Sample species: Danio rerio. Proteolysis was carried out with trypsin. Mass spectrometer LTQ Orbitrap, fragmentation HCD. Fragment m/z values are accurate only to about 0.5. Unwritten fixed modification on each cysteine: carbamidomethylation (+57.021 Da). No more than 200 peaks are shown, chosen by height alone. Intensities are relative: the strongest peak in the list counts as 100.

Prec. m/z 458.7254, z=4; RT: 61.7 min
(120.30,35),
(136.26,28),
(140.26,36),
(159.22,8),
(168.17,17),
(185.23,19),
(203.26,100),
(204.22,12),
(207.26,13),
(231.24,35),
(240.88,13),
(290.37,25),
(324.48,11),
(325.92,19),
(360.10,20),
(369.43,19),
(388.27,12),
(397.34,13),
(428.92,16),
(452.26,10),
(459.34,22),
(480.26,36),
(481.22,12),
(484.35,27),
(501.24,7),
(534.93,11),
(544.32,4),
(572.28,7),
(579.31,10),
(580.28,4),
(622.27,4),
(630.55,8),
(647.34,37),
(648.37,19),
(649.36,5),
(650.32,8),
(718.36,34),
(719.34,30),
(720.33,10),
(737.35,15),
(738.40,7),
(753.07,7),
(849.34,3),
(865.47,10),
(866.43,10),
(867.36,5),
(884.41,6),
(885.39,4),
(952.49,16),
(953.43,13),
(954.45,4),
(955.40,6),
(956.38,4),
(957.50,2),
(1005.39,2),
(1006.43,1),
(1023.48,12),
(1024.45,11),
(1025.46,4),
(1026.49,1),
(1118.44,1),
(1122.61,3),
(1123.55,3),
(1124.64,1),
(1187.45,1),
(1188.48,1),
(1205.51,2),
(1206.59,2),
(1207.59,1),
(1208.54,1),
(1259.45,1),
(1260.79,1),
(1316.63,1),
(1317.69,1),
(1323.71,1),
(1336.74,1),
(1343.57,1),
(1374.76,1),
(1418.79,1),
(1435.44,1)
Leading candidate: TEPNMHVASFAYSHIK
Chance of being right: 99%
Modified residues: none
Molecular formula: C82H122N22O24S
Mass error: +0.1 ppm
Intensity explained: 44%
Bond coverage: 10 of 15
Observed mass: 1830.872 Da
Fragment annotation:
203.26,a2
647.34,y5
231.24,b2
120.30,immonium F
718.36,y6 or b13(2+)
136.26,immonium Y
484.35,y4
648.37,y5 13C
952.49,y8
397.34,y3
1023.48,y9
534.93,y14(3+)
324.48,y5(2+)
865.47,y7
630.55,y11(2+)
753.07,y13(2+)
1122.61,y10